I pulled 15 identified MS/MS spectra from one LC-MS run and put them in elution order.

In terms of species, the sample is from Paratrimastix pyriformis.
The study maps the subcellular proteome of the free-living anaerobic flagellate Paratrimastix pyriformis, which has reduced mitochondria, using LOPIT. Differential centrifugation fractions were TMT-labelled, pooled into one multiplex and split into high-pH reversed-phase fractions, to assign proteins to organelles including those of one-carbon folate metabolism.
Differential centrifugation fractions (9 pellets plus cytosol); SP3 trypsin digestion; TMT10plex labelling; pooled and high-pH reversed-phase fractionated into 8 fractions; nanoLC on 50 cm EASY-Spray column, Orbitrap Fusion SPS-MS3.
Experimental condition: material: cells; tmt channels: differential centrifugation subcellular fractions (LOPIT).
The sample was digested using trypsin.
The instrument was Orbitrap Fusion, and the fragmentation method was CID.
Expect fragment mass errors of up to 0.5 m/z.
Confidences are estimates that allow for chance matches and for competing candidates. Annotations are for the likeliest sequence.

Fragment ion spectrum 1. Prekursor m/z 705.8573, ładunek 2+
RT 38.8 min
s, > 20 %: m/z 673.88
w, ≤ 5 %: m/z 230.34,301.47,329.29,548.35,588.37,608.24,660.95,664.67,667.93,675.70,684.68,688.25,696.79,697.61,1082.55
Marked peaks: {"1082.55": "y9", "329.29": "b1 +[+229.1629]-V", "588.37": "b3 +MQ", "696.79": "precursor-H2O^2+"}
Possible peptides:
1) [+229.1629]-VMQSQSM[+15.9949]AQR (90%)
Bonds covered: 2 of 9
Source protein: Tryptophanase (PAPYR_1484, A0ABQ8UYJ3)
Residues: 400-409

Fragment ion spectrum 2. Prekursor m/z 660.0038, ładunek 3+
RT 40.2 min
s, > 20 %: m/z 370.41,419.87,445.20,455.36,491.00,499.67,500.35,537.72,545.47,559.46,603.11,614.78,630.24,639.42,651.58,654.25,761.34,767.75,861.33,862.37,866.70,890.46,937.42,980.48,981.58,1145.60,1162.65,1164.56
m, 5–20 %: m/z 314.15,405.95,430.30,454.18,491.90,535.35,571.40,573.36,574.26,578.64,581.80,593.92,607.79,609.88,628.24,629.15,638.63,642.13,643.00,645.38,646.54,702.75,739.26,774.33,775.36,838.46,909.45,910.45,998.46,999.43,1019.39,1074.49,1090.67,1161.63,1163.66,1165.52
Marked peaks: {"445.20": "y4", "645.38": "y6 +AE", "774.33": "y7 +E", "861.33": "y8 +S", "998.46": "y9 +H", "535.35": "y10^2+ +A", "545.47": "y16^3+", "739.26": "b5", "370.41": "b5^2+", "419.87": "b6^2+ +V", "909.45": "b7 +A", "455.36": "b7^2+", "980.48": "b8 +A", "603.11": "b10^2+ +HS", "702.75": "b12^2+ +EA", "628.24": "y6-NH3", "593.92": "b10-H2O^2+", "454.18": "a2", "499.67": "y9^2+ or y15^3+", "559.46": "b9^2+ or b15^3+", "838.46": "b6 or b15^2+", "654.25": "precursor-H2O^3+", "862.37": "y8 13C", "999.43": "y9 13C"}
Possible peptides:
1) [+229.1629]-DHSGLVAAHSEAEAAQR (99%)
Bonds covered: 10 of 16
Source protein: Uncharacterized protein (PAPYR_5656, A0ABQ8UJS7)
Residues: 711-727

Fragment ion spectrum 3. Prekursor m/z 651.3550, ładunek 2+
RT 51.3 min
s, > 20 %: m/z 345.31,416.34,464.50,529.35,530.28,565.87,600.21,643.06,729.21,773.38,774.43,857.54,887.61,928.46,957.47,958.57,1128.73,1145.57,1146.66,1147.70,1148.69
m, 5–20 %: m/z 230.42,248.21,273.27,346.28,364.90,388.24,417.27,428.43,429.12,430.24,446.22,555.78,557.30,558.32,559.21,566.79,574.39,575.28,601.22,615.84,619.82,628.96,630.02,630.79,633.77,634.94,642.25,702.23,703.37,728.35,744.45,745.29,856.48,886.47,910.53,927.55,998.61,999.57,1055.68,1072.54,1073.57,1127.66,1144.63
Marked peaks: {"446.22": "y4", "574.39": "y5 +Q", "702.23": "y6 +Q", "773.38": "y7 +A", "886.47": "y8 +L", "957.47": "y9 +A", "345.31": "b1 +[+229.1629]-D", "416.34": "b2 +A", "529.35": "b3 +L", "600.21": "b4 +A", "728.35": "b5 +Q", "856.48": "b6 +Q", "927.55": "b7 +A", "998.61": "b8 +A", "1127.66": "b9 +E", "428.43": "y4-H2O", "557.30": "y5-NH3", "910.53": "b7-NH3", "388.24": "a2", "642.25": "precursor-H2O^2+", "417.27": "b2 13C", "999.57": "b8 13C"}
Possible peptides:
1) [+229.1629]-DALAQQAAER (99%)
Bonds covered: 9 of 9
Source protein: Cell envelope integrity protein TolA (PAPYR_3862, A0ABQ8US02)
Residues: 1110-1119

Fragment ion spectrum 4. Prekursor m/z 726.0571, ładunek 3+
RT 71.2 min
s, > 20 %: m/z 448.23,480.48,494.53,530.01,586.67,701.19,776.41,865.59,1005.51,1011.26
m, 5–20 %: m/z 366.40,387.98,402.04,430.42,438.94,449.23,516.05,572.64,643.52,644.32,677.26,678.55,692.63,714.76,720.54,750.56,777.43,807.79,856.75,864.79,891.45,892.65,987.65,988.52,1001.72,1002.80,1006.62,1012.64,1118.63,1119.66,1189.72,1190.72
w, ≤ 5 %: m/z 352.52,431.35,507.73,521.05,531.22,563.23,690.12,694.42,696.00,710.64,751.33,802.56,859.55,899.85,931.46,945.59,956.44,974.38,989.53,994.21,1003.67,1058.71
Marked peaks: {"448.23": "y3 +C[+57.0215]IR", "563.23": "y4 +D", "677.26": "y5 +N", "776.41": "y6 +V", "891.45": "y7 +D", "1005.51": "y8 +N", "1118.63": "y9 +L", "1189.72": "y10 +A", "366.40": "b3^2+ +[+229.1629]-K[+229.1629]GS", "802.56": "b4 +A", "859.55": "b5 +G", "430.42": "b5^2+", "987.65": "b6 +Q", "494.53": "b6^2+", "1058.71": "b7 +A", "530.01": "b7^2+", "586.67": "b8^2+ +L", "643.52": "b9^2+ +N", "701.19": "b10^2+ +D", "750.56": "b11^2+ +V", "807.79": "b12^2+ +N", "1001.72": "b15^2+ +DC[+57.0215]I", "449.23": "y3 13C", "777.43": "y6 13C", "892.65": "y7 13C", "1119.66": "y9 13C", "1190.72": "y10 13C"}
Possible peptides:
1) [+229.1629]-K[+229.1629]GSAGQALNDVNDC[+57.0215]IR (99%)
Bonds covered: 12 of 15
Source protein: HECT E3 ubiquitin ligase (PAPYR_11101, A0ABQ8U8Q8)
Residues: 2639-2654

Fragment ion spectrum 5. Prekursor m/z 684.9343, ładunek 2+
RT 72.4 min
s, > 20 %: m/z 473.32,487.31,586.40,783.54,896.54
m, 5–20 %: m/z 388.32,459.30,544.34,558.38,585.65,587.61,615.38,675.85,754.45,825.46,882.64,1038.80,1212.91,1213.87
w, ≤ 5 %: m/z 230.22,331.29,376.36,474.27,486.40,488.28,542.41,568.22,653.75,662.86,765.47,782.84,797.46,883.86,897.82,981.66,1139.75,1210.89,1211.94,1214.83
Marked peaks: {"376.36": "y1 +K[+229.1629]", "473.32": "y2 +P", "544.34": "y3 +A", "615.38": "y4 +A", "783.54": "y6 +PA", "882.64": "y7 +V", "981.66": "y8 +V", "1038.80": "y9 +G", "331.29": "b1 +[+229.1629]-T", "388.32": "b2 +G", "487.31": "b3 +V", "586.40": "b4 +V", "754.45": "b6 +PA", "825.46": "b7 +A", "896.54": "b8 +A", "459.30": "a3", "558.38": "a4", "675.85": "precursor-H2O^2+", "474.27": "y2 13C", "488.28": "b3 13C"}
Possible peptides:
1) [+229.1629]-TGVVPAAAPK[+229.1629] (99%)
Bonds covered: 8 of 9
Source protein: Ankyrin repeat protein (PAPYR_1403, A0ABQ8UXB8)
Residues: 753-762

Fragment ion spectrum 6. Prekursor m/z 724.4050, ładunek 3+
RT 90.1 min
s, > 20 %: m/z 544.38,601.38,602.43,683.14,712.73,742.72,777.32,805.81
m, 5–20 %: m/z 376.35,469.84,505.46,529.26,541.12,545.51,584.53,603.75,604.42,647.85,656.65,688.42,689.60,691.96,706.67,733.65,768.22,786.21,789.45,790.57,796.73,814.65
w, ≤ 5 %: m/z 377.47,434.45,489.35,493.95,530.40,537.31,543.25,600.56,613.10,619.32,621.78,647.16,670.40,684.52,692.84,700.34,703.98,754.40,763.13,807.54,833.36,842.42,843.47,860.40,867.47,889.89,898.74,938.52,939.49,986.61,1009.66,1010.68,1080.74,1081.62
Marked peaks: {"376.35": "y1 +K[+229.1629]", "544.38": "y3 +PA", "601.38": "y4 +G", "688.42": "y5 +S", "789.45": "y6 +T", "860.40": "y7 +A", "529.26": "b3 +[+229.1629]-AEV", "754.40": "b5 +PQ", "867.47": "b6 +L", "938.52": "b7 +A", "469.84": "b7^2+", "1009.66": "b8 +A", "505.46": "b8^2+", "1080.74": "b9 +A", "541.12": "b9^2+", "584.53": "b10^2+ +S", "656.65": "b12^2+ +GS", "691.96": "b13^2+ +A", "742.72": "b14^2+ +T", "786.21": "b15^2+ +S", "814.65": "b16^2+ +G", "683.14": "b13-H2O^2+", "733.65": "b14-H2O^2+", "377.47": "y1 13C", "530.40": "b3 13C", "545.51": "y3 13C", "602.43": "y4 13C", "689.60": "y5 13C", "790.57": "y6 13C", "1081.62": "b9 13C"}
Possible peptides:
1) [+229.1629]-AEVPQLAAASGSATSGPAK[+229.1629] (99%)
Bonds covered: 13 of 18
Source protein: Narbonolide/10-deoxymethynolide synthase PikA1 (PAPYR_8948, A0ABQ8U9J5)
Residues: 11502-11520

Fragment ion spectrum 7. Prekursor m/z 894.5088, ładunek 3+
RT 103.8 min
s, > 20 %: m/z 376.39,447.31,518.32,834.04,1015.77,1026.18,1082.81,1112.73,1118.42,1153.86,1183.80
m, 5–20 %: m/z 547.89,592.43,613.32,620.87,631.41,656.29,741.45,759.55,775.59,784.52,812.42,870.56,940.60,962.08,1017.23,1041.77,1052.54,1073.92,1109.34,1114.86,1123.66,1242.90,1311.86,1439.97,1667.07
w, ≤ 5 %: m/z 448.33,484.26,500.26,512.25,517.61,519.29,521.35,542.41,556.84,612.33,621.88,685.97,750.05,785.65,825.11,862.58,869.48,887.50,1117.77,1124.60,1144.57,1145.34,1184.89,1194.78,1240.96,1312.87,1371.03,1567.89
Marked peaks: {"376.39": "y1 +K[+229.1629]", "447.31": "y2 +A", "518.32": "y3 +A", "631.41": "y4 +L", "759.55": "y5 +Q", "887.50": "y6 +Q", "1015.77": "y7 +Q", "1114.86": "y8 +V", "1242.90": "y9 +Q", "1371.03": "y10 +Q", "685.97": "y10^2+", "750.05": "y12^2+ +GA", "542.41": "b3 +[+229.1629]-LAQ", "940.60": "b7", "1041.77": "b8 +T", "1112.73": "b9 +A", "1183.80": "b10 +A", "1240.96": "b11 +G", "620.87": "b11^2+", "1311.86": "b12 +A", "1439.97": "b13 +Q", "1567.89": "b14 +Q", "1667.07": "b15 +V", "834.04": "b15^2+", "962.08": "b17^2+ +QQ", "1082.81": "b19^2+ +QL", "1118.42": "b20^2+ +A", "1153.86": "b21^2+ +A", "870.56": "y6-NH3", "862.58": "y15-H2O^2+", "775.59": "b14-H2O^2+", "825.11": "b15-H2O^2+", "1017.23": "b18-H2O^2+", "1073.92": "b19-H2O^2+", "1109.34": "b20-H2O^2+", "741.45": "b5 or y5-H2O", "784.52": "b14^2+ or a6", "1026.18": "b18^2+ or y18-H2O^2+", "448.33": "y2 13C", "519.29": "y3 13C", "1184.89": "b10 13C", "1312.87": "b12 13C"}
Possible peptides:
1) [+229.1629]-LAQAQAQTAAGAQQVQQQLAAK[+229.1629] (99%)
Bonds covered: 16 of 21
Source protein: Uncharacterized protein (PAPYR_6897, A0ABQ8UGV2)
Residues: 1938-1959

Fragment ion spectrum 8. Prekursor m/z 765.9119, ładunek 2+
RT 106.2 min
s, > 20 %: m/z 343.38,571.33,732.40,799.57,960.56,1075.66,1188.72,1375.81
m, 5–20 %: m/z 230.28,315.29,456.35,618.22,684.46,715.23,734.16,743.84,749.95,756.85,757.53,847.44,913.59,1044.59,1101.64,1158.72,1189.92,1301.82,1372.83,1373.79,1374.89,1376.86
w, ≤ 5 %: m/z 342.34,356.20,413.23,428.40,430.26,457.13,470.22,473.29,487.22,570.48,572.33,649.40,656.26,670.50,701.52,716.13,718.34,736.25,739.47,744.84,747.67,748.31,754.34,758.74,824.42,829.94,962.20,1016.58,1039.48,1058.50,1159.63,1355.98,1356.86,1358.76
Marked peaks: {"430.26": "y4", "487.22": "y5 +G", "618.22": "y6 +M", "732.40": "y7 +N", "847.44": "y8 +D", "960.56": "y9 +I", "1075.66": "y10 +D", "1188.72": "y11 +I", "343.38": "b1 +[+229.1629]-I", "456.35": "b2 +I", "571.33": "b3 +D", "684.46": "b4 +I", "799.57": "b5 +D", "913.59": "b6 +N", "1044.59": "b7 +M", "1101.64": "b8 +G", "1158.72": "b9 +G", "1356.86": "b11 +PT", "356.20": "y3-NH3", "413.23": "y4-NH3", "470.22": "y5-NH3", "1058.50": "y10-NH3", "315.29": "a1", "428.40": "a2", "1016.58": "a7", "756.85": "precursor-H2O^2+", "572.33": "b3 13C", "1159.63": "b9 13C"}
Possible peptides:
1) [+229.1629]-IIDIDNMGGPTR (99%)
Bonds covered: 10 of 11
Source protein: Vacuolar protein sorting-associated protein 16 (PAPYR_4379, A0ABQ8UMW3)
Residues: 239-250

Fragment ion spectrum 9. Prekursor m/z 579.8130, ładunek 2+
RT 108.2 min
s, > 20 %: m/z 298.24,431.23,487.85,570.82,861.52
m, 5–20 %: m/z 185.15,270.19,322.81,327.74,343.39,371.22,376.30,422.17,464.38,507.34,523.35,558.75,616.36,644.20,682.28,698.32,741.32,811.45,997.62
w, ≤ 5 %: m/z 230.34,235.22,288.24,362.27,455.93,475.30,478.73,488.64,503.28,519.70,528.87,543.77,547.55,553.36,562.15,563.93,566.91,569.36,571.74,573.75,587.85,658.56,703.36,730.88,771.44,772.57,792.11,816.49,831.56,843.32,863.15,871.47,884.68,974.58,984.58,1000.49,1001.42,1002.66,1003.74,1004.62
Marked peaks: {"288.24": "y2 +LR", "861.52": "y7", "431.23": "y7^2+", "974.58": "y8 +L", "487.85": "y8^2+", "523.35": "y9^2+ +A", "185.15": "b2 +[+42.0106]-AA", "298.24": "b3 +L", "772.57": "b7", "871.47": "b8 +V", "984.58": "b9 +L", "270.19": "a3 or y2-H2O", "570.82": "precursor-H2O^2+"}
Possible peptides:
1) [+42.0106]-AALPTM[+15.9949]EVLR (95%)
Bonds covered: 6 of 9
Source protein: 26S proteasome non-ATPase regulatory subunit 13 A (PAPYR_327, A0ABQ8UW10)
Residues: 2-11

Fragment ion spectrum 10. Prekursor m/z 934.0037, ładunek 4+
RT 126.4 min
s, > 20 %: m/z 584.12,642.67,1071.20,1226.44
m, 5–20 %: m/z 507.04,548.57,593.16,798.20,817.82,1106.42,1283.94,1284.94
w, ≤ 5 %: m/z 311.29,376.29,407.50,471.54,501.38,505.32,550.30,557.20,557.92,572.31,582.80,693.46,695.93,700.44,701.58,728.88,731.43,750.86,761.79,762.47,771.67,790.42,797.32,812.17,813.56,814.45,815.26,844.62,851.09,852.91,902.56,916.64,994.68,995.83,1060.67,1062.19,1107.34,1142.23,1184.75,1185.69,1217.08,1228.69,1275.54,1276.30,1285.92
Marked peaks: {"695.93": "y11^2+", "902.56": "y16^2+", "1106.42": "y21^2+", "700.44": "b5", "813.56": "b6 +L", "1283.94": "b11", "642.67": "b11^2+", "548.57": "b9-H2O^2+", "1276.30": "b26-H2O^2+", "701.58": "b5 13C", "814.45": "b6 13C", "1284.94": "b11 13C"}
Possible peptides:
1) [+229.1629]-SALAQLQATAVPAAAPAAPAAAEAPEVAGGM[+15.9949]EVEK[+229.1629] (90%)
Bonds covered: 6 of 34
Source protein: Pre-mRNA-processing factor 19 (PAPYR_1961, A0ABQ8UQH0)
Residues: 85-119

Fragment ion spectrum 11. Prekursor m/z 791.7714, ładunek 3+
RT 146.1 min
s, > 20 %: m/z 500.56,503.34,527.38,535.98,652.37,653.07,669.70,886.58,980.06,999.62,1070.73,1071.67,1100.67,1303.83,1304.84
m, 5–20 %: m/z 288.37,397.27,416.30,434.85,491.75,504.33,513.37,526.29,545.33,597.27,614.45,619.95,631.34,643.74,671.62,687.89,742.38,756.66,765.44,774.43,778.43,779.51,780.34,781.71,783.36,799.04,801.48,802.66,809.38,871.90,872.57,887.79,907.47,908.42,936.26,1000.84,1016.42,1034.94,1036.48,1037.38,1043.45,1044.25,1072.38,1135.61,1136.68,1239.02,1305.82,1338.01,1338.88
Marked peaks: {"288.37": "y2 +LR", "416.30": "y3 +Q", "503.34": "y4 +S", "631.34": "y5 +Q", "778.43": "y6 +F", "907.47": "y7 +E", "1036.48": "y8 +E", "1135.61": "y9 +V", "1303.83": "y11 +PA", "652.37": "y11^2+", "687.89": "y12^2+ +A", "801.48": "y14^2+ +NL", "1044.25": "y19^2+", "513.37": "b3 +[+229.1629]-GLL", "614.45": "b4 +T", "671.62": "b5 +G", "886.58": "b7 +TN", "999.62": "b8 +L", "500.56": "b8^2+", "1070.73": "b9 +A", "535.98": "b9^2+", "619.95": "b11^2+ +PA", "669.70": "b12^2+ +V", "936.26": "b16^2+", "504.33": "y4 13C", "779.51": "y6 13C", "908.42": "y7 13C", "1037.38": "y8 13C", "1071.67": "b9 13C"}
Possible peptides:
1) [+229.1629]-GLLTGTNLAPAVEEFQSQLR (99%)
Bonds covered: 16 of 19
Source protein: Histone-lysine N-methyltransferase SETD3 (PAPYR_3915, A0ABQ8UM27)
Residues: 135-154

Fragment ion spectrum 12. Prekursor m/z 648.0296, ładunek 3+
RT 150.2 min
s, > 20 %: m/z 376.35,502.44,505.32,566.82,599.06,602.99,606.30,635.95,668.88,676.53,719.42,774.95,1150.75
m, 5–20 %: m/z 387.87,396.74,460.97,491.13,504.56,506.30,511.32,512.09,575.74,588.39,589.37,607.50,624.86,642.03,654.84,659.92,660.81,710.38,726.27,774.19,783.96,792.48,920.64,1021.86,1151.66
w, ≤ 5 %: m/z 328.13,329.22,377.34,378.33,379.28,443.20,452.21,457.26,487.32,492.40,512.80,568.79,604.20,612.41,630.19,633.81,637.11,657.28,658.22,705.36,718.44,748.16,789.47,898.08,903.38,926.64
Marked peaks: {"376.35": "y1 +K[+229.1629]", "505.32": "y2 +E", "606.30": "y3 +T", "792.48": "y4 +W", "396.74": "y4^2+", "633.81": "y8^2+", "676.53": "b4", "920.64": "b6 +PF", "460.97": "b6^2+", "1021.86": "b7 +T", "511.32": "b7^2+", "1150.75": "b8 +E", "668.88": "b9^2+ +W", "719.42": "b10^2+ +T", "783.96": "b11^2+ +E", "487.32": "y2-H2O", "588.39": "y3-H2O", "502.44": "b7-H2O^2+", "566.82": "b8-H2O^2+", "710.38": "b10-H2O^2+", "774.95": "b11-H2O^2+", "589.37": "b3 or y3-NH3", "377.34": "y1 13C", "506.30": "y2 13C", "607.50": "y3 13C", "1151.66": "b8 13C"}
Possible peptides:
1) [+229.1629]-LFVSPFTEWTEK[+229.1629] (99%)
Bonds covered: 7 of 11
Source protein: Cholinephosphotransferase 1 (PAPYR_9998, A0ABQ8U6W6)
Residues: 29-40

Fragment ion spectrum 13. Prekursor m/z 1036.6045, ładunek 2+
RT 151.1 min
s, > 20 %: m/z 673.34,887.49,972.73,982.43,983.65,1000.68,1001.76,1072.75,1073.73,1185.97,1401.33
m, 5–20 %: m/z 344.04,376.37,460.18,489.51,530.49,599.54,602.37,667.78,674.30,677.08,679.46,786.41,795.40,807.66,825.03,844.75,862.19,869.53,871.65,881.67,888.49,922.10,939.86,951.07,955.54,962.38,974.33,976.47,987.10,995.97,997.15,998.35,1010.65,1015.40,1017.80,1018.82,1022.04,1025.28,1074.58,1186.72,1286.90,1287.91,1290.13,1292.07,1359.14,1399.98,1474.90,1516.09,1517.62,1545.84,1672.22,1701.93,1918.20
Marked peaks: {"376.37": "y1 +K[+229.1629]", "489.51": "y2 +I", "602.37": "y3 +L", "1072.75": "y8", "1185.97": "y9 +L", "1286.90": "y10 +T", "1399.98": "y11 +L", "673.34": "b4", "786.41": "b5 +L", "887.49": "b6 +T", "1000.68": "b7 +L", "869.53": "b6-H2O", "530.49": "a3", "972.73": "a7", "888.49": "b6 13C", "1073.73": "y8 13C", "1287.91": "y10 13C"}
Possible peptides:
1) [+229.1629]-AAWDLTLPAGNMLIK[+229.1629] (99%)
Bonds covered: 7 of 14
Source protein: E3 ubiquitin-protein ligase (PAPYR_5673, A0ABQ8UGX6)
Residues: 1375-1389

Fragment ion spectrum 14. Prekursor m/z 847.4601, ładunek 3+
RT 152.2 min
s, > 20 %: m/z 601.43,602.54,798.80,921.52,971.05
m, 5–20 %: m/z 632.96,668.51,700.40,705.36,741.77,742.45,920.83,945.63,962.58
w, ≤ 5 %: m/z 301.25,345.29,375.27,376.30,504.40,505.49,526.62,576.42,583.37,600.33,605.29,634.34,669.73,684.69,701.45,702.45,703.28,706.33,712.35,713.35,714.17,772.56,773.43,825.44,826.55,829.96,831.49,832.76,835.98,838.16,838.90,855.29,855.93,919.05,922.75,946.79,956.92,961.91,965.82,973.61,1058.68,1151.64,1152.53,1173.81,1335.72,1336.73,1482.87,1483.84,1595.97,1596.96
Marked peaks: {"376.30": "y1 +K[+229.1629]", "601.43": "y3 +PQ", "301.25": "y3^2+", "700.40": "y4 +V", "831.49": "y5 +M", "945.63": "y6 +N", "634.34": "b3 +[+229.1629]-EQF", "705.36": "b4 +A", "1151.64": "b8", "576.42": "b8^2+", "632.96": "b9^2+ +L", "1335.72": "b10 +A", "668.51": "b10^2+", "741.77": "b11^2+ +F", "798.80": "b12^2+ +I", "855.93": "b13^2+ +N", "920.83": "b14^2+ +M", "602.54": "y3 13C", "701.45": "y4 13C", "706.33": "b4 13C", "946.79": "y6 13C", "1152.53": "b8 13C"}
Possible peptides:
1) [+229.1629]-EQFAPYGELAFINMVPQK[+229.1629] (99%)
Bonds covered: 11 of 17
Source protein: Pre-mRNA-splicing factor RBM22 (PAPYR_4879, A0ABQ8UN12)
Residues: 243-260

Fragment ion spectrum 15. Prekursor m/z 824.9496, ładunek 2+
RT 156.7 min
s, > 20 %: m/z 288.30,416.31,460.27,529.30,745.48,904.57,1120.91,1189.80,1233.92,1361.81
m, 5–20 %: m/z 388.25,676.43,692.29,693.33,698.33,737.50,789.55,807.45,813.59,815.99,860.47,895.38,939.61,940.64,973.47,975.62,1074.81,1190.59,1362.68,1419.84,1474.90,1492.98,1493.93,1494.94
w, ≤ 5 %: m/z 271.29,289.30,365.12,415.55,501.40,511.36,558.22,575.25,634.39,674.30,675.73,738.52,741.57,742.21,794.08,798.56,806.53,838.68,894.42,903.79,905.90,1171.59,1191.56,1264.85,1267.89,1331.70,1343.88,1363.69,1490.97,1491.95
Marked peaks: {"288.30": "y2 +LR", "460.27": "y4 +GD", "575.25": "y5 +D", "674.30": "y6 +V", "745.48": "y7 +A", "860.47": "y8 +D", "973.47": "y9 +L", "416.31": "b1 +[+229.1629]-W", "529.30": "b2 +I", "676.43": "b3 +F", "789.55": "b4 +L", "904.57": "b5 +D", "975.62": "b6 +A", "1074.81": "b7 +V", "1189.80": "b8 +D", "1361.81": "b10 +GD", "1474.90": "b11 +L", "271.29": "y2-NH3", "558.22": "y5-NH3", "511.36": "b2-H2O", "1171.59": "b8-H2O", "1343.88": "b10-H2O", "388.25": "a1", "501.40": "a2", "815.99": "precursor-H2O^2+", "1362.68": "b10 13C"}
Possible peptides:
1) [+229.1629]-WIFLDAVDGDLR (99%)
Bonds covered: 10 of 11
Source protein: GDP-L-fucose synthase (PAPYR_10347, A0ABQ8U7X3)
Residues: 42-53